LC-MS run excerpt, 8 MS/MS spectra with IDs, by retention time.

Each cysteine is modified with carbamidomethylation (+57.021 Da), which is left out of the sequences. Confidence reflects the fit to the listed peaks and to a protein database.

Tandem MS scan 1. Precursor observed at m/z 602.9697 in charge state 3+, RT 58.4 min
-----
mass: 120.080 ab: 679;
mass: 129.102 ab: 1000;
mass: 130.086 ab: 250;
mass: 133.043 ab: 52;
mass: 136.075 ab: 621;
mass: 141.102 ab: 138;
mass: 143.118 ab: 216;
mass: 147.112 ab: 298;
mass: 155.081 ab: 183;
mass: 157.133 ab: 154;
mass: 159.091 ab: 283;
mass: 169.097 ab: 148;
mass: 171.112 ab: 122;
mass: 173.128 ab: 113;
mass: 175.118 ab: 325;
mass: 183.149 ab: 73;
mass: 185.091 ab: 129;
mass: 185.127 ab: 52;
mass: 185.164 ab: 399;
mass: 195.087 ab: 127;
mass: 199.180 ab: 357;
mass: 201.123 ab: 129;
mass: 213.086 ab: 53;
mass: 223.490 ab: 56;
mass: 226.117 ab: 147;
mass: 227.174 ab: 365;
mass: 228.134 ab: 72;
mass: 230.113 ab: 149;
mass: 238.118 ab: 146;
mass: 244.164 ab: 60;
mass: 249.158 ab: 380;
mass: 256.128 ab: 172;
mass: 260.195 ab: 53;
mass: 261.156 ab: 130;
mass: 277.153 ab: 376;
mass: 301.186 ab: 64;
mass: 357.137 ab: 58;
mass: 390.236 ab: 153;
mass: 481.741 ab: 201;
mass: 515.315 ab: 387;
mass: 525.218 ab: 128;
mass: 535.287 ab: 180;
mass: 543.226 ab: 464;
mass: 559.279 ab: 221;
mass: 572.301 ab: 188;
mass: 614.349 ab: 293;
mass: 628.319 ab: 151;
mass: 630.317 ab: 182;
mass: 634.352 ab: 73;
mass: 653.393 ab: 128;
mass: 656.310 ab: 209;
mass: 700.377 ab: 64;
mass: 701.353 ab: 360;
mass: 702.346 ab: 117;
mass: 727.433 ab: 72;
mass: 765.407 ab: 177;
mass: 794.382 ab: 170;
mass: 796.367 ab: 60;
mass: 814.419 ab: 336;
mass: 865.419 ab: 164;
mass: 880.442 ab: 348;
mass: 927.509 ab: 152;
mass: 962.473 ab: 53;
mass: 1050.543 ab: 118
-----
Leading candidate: HGFSNITGIDYSPSAIK
Confidence in the match: secure
Competing matches: none in contention
Fragment annotation: y(1) = 147.112, y(2) = 260.195, y(5) = 515.315, y(7) = 765.407, y(8) = 880.442, y(10) = 1050.543, b(2) = 195.087, b(5) = 543.226, b(6) = 656.310, y(1)-H2O = 129.102, y(1)-NH3 = 130.086, y(4)-NH3++ = 201.123, y(5)-H2O++ = 249.158, b(5)-H2O = 525.218, b(8)-H2O = 796.367, a(6) = 628.319, int(PSA-H2O) = 238.118, int(PSA) = 256.128, imm(F) = 120.080, imm(Y) = 136.075

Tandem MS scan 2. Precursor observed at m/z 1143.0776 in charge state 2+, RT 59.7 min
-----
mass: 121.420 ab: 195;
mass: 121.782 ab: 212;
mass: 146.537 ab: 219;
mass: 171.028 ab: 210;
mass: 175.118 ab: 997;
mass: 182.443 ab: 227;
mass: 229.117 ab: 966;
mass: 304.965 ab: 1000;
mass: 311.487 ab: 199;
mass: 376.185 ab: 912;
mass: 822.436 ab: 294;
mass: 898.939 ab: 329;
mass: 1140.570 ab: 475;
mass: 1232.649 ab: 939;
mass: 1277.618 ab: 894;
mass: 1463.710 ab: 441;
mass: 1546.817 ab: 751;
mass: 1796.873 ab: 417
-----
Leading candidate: VEFLPVHWHSALGGHATGVDR
Confidence in the match: probable
Competing matches: none in contention
Fragment annotation: y(1) = 175.118, y(12) = 1140.570, y(13) = 1277.618, y(14) = 1463.710, y(17) = 1796.873, y(17)++ = 898.939, b(2) = 229.117, b(3) = 376.185, b(7) = 822.436

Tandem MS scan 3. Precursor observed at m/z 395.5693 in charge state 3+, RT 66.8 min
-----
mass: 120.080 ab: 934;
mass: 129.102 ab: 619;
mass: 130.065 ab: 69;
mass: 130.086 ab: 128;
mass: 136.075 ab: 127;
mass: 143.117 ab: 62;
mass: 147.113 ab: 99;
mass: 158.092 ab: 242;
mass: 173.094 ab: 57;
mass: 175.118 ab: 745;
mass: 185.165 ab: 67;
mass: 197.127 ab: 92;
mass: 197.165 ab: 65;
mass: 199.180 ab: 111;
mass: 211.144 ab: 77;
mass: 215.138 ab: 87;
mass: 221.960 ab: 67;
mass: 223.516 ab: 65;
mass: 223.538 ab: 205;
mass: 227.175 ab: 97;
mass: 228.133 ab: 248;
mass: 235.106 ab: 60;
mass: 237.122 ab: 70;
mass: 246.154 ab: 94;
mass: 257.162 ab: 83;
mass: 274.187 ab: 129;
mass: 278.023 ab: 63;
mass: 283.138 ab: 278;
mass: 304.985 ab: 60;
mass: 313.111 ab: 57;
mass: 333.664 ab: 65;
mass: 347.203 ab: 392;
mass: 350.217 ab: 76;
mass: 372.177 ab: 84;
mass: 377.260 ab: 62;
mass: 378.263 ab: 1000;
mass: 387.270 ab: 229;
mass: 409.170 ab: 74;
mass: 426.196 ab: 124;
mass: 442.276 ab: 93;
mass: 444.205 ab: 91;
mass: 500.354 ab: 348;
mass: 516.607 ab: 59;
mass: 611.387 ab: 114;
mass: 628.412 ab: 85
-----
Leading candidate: LNDTIQLLVR
Confidence in the match: secure
Competing matches: none in contention
Fragment annotation: y(1) = 175.118, y(2) = 274.187, y(3) = 387.270, y(4) = 500.354, y(5) = 628.412, b(2) = 228.133, b(4) = 444.205, y(1)-NH3 = 158.092, y(2)-NH3 = 257.162, y(5)-NH3 = 611.387, b(4)-H2O = 426.196

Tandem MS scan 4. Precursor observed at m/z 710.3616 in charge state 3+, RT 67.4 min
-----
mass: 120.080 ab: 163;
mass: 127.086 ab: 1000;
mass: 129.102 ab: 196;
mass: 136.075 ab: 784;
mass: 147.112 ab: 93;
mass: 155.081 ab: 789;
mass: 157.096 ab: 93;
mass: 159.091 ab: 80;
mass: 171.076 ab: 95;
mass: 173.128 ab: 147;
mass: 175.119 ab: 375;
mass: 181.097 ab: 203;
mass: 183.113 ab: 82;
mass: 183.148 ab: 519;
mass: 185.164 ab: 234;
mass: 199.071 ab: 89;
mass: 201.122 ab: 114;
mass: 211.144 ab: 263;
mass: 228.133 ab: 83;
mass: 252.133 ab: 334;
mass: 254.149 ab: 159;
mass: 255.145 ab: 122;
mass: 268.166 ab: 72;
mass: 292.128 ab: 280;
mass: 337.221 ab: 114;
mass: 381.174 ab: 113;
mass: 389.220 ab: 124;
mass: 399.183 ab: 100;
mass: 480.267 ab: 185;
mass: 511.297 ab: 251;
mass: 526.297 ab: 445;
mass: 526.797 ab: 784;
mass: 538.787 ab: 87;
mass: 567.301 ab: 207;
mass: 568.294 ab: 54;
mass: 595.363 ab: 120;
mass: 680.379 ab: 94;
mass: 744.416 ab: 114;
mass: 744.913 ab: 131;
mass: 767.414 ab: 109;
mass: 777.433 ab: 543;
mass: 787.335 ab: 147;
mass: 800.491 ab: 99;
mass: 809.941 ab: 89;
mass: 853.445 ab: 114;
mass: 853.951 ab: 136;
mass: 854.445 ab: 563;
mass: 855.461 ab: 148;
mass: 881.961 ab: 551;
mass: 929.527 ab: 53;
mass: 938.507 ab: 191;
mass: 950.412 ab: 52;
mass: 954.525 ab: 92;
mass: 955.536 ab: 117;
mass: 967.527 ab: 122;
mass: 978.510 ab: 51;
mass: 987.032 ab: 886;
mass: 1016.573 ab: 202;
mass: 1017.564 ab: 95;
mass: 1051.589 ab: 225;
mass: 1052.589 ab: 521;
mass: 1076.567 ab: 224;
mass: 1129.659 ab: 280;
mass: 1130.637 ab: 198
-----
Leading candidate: LVPSSCGGLQYISGDGLHLR
Confidence in the match: probable
Competing matches: none in contention
Fragment annotation: y(1) = 175.119, y(5) = 595.363, y(7) = 767.414, y(8) = 854.445, y(9) = 967.527, a(2) = 185.164, imm(Y) = 136.075

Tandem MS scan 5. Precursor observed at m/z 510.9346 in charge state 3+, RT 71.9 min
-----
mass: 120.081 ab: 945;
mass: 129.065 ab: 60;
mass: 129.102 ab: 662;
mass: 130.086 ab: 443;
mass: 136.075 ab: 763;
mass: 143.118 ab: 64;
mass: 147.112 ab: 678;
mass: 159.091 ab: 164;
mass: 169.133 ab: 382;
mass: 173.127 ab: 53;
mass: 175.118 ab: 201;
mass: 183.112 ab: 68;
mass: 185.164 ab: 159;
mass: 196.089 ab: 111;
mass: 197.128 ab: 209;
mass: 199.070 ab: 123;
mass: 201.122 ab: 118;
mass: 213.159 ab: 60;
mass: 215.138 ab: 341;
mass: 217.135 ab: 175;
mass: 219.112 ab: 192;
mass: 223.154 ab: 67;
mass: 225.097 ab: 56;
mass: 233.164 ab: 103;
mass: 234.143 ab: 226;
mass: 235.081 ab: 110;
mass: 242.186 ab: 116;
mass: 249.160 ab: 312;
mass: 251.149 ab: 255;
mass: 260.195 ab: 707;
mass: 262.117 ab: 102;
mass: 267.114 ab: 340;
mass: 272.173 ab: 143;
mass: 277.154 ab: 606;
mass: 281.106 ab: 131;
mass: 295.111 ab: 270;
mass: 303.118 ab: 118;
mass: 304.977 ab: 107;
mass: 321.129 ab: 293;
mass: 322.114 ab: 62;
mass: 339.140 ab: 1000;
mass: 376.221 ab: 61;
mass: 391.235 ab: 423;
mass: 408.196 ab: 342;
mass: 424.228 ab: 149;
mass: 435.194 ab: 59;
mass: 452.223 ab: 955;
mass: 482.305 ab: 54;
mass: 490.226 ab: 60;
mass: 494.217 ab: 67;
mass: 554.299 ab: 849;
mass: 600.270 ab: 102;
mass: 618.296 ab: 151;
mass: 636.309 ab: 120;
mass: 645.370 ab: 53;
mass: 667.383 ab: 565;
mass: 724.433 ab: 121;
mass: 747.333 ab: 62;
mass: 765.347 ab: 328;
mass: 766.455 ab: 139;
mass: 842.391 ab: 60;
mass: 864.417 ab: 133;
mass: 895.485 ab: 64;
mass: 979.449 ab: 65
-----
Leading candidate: NSHLPSEVLYMLK
Confidence in the match: secure
Competing matches: none in contention
Fragment annotation: y(1) = 147.112, y(2) = 260.195, y(3) = 391.235, y(4) = 554.299, y(5) = 667.383, y(6) = 766.455, y(7) = 895.485, b(3) = 339.140, b(4) = 452.223, b(6) = 636.309, b(7) = 765.347, b(8) = 864.417, y(1)-H2O = 129.102, y(1)-NH3 = 130.086, y(2)-H2O = 242.186, b(3)-H2O = 321.129, b(3)-NH3 = 322.114, b(4)-NH3 = 435.194, b(6)-H2O = 618.296, b(7)-H2O = 747.333, a(4) = 424.228, int(VL-CO) = 185.164, int(VL) = 213.159, int(HL-CO) = 223.154, int(SH) = 225.097, int(LY-CO) = 249.160, int(HL) = 251.149, int(YM-CO) = 267.114, int(LY) = 277.154, int(YM) = 295.111, int(VLY) = 376.221, int(LYM) = 408.196, imm(Y) = 136.075

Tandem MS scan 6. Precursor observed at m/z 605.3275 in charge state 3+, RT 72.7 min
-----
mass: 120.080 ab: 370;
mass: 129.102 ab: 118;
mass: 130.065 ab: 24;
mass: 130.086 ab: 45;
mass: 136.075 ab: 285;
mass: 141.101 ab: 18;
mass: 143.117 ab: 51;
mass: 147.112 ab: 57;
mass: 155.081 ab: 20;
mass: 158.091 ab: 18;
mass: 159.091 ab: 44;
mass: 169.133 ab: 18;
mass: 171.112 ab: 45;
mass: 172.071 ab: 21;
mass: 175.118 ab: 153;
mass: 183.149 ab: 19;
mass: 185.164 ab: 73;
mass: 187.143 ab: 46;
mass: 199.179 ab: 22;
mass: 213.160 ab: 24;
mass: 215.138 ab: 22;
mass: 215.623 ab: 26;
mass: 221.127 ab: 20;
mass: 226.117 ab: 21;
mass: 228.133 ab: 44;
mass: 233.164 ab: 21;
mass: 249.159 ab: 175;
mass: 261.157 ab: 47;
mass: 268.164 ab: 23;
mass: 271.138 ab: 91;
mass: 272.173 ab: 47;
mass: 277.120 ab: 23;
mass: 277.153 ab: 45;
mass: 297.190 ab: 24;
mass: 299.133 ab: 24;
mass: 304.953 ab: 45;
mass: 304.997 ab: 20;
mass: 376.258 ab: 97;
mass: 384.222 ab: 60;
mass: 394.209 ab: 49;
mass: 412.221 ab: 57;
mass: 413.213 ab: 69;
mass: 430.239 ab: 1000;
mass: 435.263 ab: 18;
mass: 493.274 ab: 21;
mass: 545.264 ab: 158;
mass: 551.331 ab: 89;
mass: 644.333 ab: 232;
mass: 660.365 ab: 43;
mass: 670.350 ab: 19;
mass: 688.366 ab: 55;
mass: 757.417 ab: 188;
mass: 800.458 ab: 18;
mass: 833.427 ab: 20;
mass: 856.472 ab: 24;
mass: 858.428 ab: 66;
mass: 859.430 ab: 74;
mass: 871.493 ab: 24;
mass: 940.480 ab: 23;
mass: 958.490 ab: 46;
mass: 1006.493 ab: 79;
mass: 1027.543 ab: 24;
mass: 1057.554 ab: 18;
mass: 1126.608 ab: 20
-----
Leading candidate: LYSGPGIVGNVLVDPSAR
Confidence in the match: secure
Competing matches: none in contention
Fragment annotation: y(1) = 175.118, y(4) = 430.239, y(4)++ = 215.623, y(5) = 545.264, y(6) = 644.333, y(7) = 757.417, y(8) = 856.472, y(10) = 1027.543, y(11) = 1126.608, b(2) = 277.153, b(7) = 688.366, b(10) = 958.490, b(11) = 1057.554, y(1)-NH3 = 158.091, y(4)-H2O = 412.221, y(4)-NH3 = 413.213, b(7)-H2O = 670.350, b(10)-H2O = 940.480, a(2) = 249.159, a(7) = 660.365, int(GI-CO) = 143.117, int(GP) = 155.081, int(GI) = 171.112, int(GN) = 172.071, int(IV-CO) = 185.164, int(IV) = 213.160, int(PGI) = 268.164, int(VGN) = 271.138, int(SGPG) = 299.133, int(IVGN) = 384.222, imm(Y) = 136.075

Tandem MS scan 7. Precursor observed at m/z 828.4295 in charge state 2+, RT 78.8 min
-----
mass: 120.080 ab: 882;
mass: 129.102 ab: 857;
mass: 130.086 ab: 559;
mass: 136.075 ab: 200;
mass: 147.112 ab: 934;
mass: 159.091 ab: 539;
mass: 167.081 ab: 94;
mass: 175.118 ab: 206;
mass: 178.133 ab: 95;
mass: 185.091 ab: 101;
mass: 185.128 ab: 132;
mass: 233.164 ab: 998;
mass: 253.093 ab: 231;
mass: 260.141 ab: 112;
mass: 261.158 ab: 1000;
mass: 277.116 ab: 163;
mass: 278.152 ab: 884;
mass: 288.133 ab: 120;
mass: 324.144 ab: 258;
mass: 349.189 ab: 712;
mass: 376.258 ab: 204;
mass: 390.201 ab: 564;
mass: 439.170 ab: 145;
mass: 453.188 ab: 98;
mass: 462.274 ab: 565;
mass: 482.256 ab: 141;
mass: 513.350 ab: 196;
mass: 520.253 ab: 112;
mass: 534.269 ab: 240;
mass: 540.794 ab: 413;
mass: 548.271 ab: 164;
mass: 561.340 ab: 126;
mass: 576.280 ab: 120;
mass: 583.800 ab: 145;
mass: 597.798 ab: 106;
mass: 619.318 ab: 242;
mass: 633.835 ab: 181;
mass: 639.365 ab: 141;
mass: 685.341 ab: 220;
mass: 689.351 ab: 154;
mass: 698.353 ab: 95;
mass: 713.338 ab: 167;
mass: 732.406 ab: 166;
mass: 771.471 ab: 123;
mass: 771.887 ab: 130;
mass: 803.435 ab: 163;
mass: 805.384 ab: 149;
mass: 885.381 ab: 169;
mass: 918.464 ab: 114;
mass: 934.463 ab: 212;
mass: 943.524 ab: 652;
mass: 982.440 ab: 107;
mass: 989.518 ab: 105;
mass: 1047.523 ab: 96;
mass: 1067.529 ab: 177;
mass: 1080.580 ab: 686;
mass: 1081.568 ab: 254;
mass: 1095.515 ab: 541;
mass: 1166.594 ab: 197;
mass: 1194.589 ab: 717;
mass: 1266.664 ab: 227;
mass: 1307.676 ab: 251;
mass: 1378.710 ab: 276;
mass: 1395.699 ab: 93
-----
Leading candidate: LFEWHDGPLVLAMK
Confidence in the match: secure
Competing matches: none in contention
Fragment annotation: y(1) = 147.112, y(2) = 278.152, y(3) = 349.189, y(4) = 462.274, y(5) = 561.340, y(7) = 771.471, y(9) = 943.524, y(10) = 1080.580, y(10)++ = 540.794, y(11) = 1266.664, y(11)++ = 633.835, y(12) = 1395.699, y(12)++ = 698.353, y(13)++ = 771.887, b(2) = 261.158, b(3) = 390.201, b(4) = 576.280, b(5) = 713.338, b(7) = 885.381, b(8) = 982.440, b(9) = 1095.515, b(10) = 1194.589, b(10)++ = 597.798, b(11) = 1307.676, b(12) = 1378.710, y(1)-H2O = 129.102, y(1)-NH3 = 130.086, y(2)-H2O = 260.141, y(12)-H2O++ = 689.351, a(2) = 233.164, a(5) = 685.341, a(9) = 1067.529, a(10) = 1166.594, int(LA) = 185.128, int(HD) = 253.093, int(FE) = 277.116, int(WH) = 324.144, int(WHD) = 439.170, int(EWH) = 453.188, imm(F) = 120.080, imm(W) = 159.091

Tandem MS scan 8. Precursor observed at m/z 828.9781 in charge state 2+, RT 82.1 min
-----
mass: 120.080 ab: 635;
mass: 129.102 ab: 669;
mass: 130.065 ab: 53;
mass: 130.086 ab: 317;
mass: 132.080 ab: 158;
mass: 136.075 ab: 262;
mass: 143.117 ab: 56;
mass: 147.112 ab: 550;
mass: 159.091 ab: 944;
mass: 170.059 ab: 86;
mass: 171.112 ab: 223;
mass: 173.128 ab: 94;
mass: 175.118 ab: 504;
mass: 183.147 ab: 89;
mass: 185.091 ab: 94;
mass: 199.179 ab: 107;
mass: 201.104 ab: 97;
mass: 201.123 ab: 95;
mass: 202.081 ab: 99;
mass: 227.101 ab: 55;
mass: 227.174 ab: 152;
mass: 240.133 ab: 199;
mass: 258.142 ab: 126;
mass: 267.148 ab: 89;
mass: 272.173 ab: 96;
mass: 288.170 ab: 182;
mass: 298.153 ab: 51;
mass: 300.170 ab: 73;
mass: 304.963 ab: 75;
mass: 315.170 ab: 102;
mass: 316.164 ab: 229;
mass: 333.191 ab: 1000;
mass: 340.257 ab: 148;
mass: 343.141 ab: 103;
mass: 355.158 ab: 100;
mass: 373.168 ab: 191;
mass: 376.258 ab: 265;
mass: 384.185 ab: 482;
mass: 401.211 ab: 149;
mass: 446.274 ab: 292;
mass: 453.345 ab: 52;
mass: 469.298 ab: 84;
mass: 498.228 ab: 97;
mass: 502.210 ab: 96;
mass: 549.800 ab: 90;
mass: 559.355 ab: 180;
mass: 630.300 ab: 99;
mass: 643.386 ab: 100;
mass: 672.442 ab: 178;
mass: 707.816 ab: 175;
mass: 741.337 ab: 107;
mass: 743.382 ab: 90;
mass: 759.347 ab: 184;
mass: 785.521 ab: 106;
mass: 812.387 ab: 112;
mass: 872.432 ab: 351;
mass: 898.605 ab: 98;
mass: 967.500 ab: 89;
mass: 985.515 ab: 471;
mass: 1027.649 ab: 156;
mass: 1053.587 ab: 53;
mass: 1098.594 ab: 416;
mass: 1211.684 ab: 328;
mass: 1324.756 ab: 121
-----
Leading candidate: LGSDEKELILLLWK
Confidence in the match: secure
Competing matches: none in contention
Fragment annotation: y(1) = 147.112, y(2) = 333.191, y(3) = 446.274, y(4) = 559.355, y(5) = 672.442, y(6) = 785.521, y(7) = 898.605, y(8) = 1027.649, b(2) = 171.112, b(3) = 258.142, b(4) = 373.168, b(5) = 502.210, b(6) = 630.300, b(7) = 759.347, b(8) = 872.432, b(9) = 985.515, b(10) = 1098.594, b(10)++ = 549.800, b(11) = 1211.684, b(12) = 1324.756, y(1)-H2O = 129.102, y(1)-NH3 = 130.086, y(2)-NH3 = 316.164, b(3)-H2O = 240.133, b(4)-H2O = 355.158, b(7)-H2O = 741.337, b(9)-H2O = 967.500, a(2) = 143.117, int(LI-CO) = 199.179, int(LI) = 227.174, int(LW-CO) = 272.173, int(LW) = 300.170, int(LIL) = 340.257, int(ELIL) = 469.298, imm(W) = 159.091

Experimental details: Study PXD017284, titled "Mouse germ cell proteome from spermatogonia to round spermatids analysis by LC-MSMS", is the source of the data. Source species: Mus musculus. Lysis in urea/thiourea/SDS buffer, DTT reduction, IAM alkylation, trypsin digestion; high-pH reversed-phase fractionation into five fractions; Ultimate 3000 nanoLC with Q Exactive HF data-dependent MS/MS. Sample conditions: material: male germ cells; fraction: fraction 4. Proteolysis was carried out with trypsin. Spectra from Q Exactive HF, fragmentation method HCD.